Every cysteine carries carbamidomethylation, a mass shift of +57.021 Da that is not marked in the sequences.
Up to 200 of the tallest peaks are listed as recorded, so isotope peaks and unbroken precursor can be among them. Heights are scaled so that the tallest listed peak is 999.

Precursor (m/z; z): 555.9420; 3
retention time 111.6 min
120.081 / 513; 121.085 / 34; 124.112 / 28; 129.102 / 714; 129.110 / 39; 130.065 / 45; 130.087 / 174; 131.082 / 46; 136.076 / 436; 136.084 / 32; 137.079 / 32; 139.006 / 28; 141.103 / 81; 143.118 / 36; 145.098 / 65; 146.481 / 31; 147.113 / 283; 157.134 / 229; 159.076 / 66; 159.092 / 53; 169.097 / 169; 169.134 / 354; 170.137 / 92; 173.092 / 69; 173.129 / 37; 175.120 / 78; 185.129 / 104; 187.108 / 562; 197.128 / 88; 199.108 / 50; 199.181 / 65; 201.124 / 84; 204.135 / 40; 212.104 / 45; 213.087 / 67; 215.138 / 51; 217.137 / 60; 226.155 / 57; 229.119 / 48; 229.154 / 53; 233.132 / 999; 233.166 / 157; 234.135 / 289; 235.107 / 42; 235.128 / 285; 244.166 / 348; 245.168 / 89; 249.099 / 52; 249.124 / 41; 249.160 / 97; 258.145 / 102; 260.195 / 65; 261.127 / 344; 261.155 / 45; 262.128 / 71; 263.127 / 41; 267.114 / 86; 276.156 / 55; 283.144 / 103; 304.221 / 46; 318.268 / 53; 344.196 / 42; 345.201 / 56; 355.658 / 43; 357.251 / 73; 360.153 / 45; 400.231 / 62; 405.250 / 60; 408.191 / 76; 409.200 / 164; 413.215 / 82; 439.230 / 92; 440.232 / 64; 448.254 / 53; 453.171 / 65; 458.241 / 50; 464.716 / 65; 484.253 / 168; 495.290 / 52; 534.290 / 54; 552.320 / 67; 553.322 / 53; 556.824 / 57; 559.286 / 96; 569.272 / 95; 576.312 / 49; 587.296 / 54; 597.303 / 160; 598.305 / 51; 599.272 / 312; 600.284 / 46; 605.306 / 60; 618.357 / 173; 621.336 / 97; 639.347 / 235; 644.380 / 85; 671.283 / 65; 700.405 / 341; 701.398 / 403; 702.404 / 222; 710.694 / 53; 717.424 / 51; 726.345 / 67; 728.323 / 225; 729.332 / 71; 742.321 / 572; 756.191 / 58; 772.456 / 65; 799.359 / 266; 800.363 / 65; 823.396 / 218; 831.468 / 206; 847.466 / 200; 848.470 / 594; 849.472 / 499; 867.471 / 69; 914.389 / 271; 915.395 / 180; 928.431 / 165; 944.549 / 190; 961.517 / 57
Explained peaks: 147.113 [y1], 276.156 [y2], 413.215 [y3], 484.253 [y4], 728.323 [y6], 799.359 [y7], 914.389 [y8], 405.250 [b3], 552.320 [b4], 639.347 [b5], 867.471 [b7], 129.102 [y1-H2O], 130.087 [y1-NH3], 258.145 [y2-H2O], 355.658 [y6-H2O^2], 621.336 [b5-H2O], 453.171 [int. EDAH], 120.081 [imm. F], 136.076 [imm. Y], 121.085 [imm. F iso1], 137.079 [imm. Y iso1], 729.332 [y6 iso1], 800.363 [y7 iso1], 915.395 [y8 iso1]
Proposed sequence: KYLFSLDAEDAHEK (prob. 0.65); KYLFSIDAEDAHEK (prob. 0.35)
I/L variants: identical fragment masses.

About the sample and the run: Sample conditions: organism: Helicobacter pylori. The digesting enzyme was trypsin.